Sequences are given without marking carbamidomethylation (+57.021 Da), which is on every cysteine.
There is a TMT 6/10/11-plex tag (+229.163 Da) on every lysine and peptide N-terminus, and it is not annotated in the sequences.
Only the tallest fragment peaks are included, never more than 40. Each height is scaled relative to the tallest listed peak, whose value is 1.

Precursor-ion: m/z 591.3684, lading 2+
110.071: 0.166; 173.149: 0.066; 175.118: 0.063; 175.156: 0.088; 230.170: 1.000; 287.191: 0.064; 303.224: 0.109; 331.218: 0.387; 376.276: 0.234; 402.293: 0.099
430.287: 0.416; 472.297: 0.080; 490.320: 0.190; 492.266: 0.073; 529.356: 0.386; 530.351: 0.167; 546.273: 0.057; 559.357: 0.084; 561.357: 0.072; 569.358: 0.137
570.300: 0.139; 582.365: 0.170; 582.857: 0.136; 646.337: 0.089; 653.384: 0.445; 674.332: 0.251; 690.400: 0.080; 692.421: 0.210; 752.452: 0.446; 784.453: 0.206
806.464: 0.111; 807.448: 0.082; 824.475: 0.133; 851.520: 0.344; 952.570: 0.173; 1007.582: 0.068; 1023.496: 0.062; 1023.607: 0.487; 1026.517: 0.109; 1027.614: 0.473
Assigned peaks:
376.276,y1+
490.320,y3+
653.384,y4+
752.452,y5+
851.520,y6+
331.218,b1+
430.287,b2+
529.356,b3+
692.421,b4+
806.464,b6+
303.224,a1+
402.293,a2+
582.365,precursor-H2O++
582.857,precursor-NH3++
230.170,cleaved tag
Proposed sequence: TVVYGGK (confidence 0.98)
Formula: C49[13C]8H94N10[15N]2O14 | Calculated monoisotopic mass: 1180.7222 Da | Precursor mass error: +0.1 ppm | Backbone bonds with an ion: 5 of 6 | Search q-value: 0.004 | Species: Felis catus | Observed mass: 1180.722 Da

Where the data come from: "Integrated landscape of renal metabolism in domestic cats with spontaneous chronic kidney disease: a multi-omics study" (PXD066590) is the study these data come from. The sample was obtained from Felis catus. Experimental condition: material: kidney cortex. The sample was digested using trypsin. Data were collected on Orbitrap Fusion Lumos.